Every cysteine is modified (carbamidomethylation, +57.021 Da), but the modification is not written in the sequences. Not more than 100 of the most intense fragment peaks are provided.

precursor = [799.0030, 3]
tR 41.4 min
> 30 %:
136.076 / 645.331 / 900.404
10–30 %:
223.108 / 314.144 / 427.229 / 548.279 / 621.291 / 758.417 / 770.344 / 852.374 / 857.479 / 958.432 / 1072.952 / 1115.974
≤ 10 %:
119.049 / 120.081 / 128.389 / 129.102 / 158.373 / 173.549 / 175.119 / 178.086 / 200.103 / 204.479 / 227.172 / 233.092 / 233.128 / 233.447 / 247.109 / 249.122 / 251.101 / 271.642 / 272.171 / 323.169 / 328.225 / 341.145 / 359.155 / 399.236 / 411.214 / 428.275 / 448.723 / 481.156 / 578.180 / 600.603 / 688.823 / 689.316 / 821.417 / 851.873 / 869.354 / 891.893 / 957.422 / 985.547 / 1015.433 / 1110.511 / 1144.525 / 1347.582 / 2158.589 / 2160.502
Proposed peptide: YSDDNPYYNYYDTYERPR as its M+1 isotope - very likely
Modified residues: none; Molecular formula: C108H140N26O37; Intensity explained: 38%; Cleavages seen: 11 of 17; Protein's organism: Homo sapiens; Measured neutral mass: 2393.987 Da (M+1 peak); Residues whose order the peaks leave open: N9-D12, T13-E15
Marked peaks: 136.08 [imm. Y]; 175.12 [y1]; 223.11 [a2]; 233.09 [b2-H2O]; 251.10 [b2]; 272.17 [y2]; 411.21 [y6(2+)]; 428.28 [y3]; 481.16 [b4]; 578.18 [b5-NH3]; 688.82 [y10(2+)]; 770.34 [y11(2+)]; 821.42 [y6]; 851.87 [y12(2+)]; 852.37 [y12(2+) M+1]; 891.89 [y13-NH3(2+)]; 900.40 [y13(2+)]; 957.42 [y14(2+)]; 1115.97 [y17(2+)]

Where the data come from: The biological source of the sample is Homo sapiens. For digestion, trypsin was used. Fragmentation used: HCD.